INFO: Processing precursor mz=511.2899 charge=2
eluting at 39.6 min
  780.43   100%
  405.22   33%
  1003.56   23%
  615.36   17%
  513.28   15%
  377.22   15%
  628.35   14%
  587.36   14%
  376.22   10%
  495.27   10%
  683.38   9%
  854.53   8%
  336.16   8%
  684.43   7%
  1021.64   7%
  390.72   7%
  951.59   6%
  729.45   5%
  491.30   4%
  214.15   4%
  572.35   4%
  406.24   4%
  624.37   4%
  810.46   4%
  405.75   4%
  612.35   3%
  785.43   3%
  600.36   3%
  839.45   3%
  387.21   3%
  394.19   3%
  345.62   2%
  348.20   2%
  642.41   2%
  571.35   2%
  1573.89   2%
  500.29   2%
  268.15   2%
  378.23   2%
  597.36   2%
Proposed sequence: QLPAVHPIF (99%)
Modified residues: none; Monoisotopic mass: 1020.5757 Da; Precursor mass error: -10.2 ppm; Explained intensity: 62%; Backbone bonds with an ion: 5 of 8; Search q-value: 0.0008; Observed mass: 1020.565 Da; Order not shown by the fragments: Q1-L2, P7-F9
What each peak is:
| m/z | ion |
|---|---|
| 780.43 | y7+ |
| 405.22 | PAVH internal |
| 615.36 | PAVHPI internal |
| 513.28 | y4+ |
| 628.35 | b6-H2O+ |
| 376.22 | y3+ |
| 495.27 | y4-H2O+ |
| 683.38 | y6+ |
| 390.72 | y7++ |
| 491.30 | b5-H2O+ |
| 214.15 | a2+ |
| 612.35 | y5+ |
| 839.45 | b8-NH3+ |
| 348.20 | HPI internal |

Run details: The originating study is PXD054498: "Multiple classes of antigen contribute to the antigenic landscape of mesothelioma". Organism(s): Homo sapiens. Experimental condition: material: pleural effusion cells; clinical group: epithelioid malignant pleural mesothelioma; extract: HLA class I peptides (W6/32 immunoprecipitation). There was no protease digestion in this experiment. Source instrument: Bruker Daltonics timsTOF series.